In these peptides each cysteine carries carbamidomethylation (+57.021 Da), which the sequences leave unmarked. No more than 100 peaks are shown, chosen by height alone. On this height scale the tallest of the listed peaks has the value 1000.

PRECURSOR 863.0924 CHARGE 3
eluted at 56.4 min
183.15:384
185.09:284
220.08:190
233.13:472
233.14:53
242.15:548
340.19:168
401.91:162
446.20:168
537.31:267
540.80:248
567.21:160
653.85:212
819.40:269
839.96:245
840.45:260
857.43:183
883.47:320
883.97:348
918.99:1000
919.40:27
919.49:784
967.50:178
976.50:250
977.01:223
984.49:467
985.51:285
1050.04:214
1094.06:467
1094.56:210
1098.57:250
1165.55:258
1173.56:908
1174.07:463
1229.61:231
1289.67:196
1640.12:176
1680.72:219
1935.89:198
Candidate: IQCSFDASGTLTPERAALSYFPR
Probability correct: 90%
Precursor mass error: +0.7 ppm; Matched intensity: 50%; Backbone bonds with an ion: 8 of 22
Peak annotations:
b2 242.15
y9++ 540.80
y11++ 653.85
y15++ 839.96
y16++ 883.47
y16++ 13C 883.97
y17++ 918.99
y17++ 13C 919.49
y18-H2O++ 967.50
y18++ 976.50
y19++ 1050.04
y21++ 1173.56
y21++ 13C 1174.07
y11-NH3 1289.67

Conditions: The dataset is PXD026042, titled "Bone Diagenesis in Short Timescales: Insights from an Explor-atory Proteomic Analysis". Derived from Rattus rattus. Experimental condition: material: limb bone; extract: acid-insoluble guanidine hydrochloride extract. Protease used: trypsin. For these measurements the instrument was Q Exactive HF.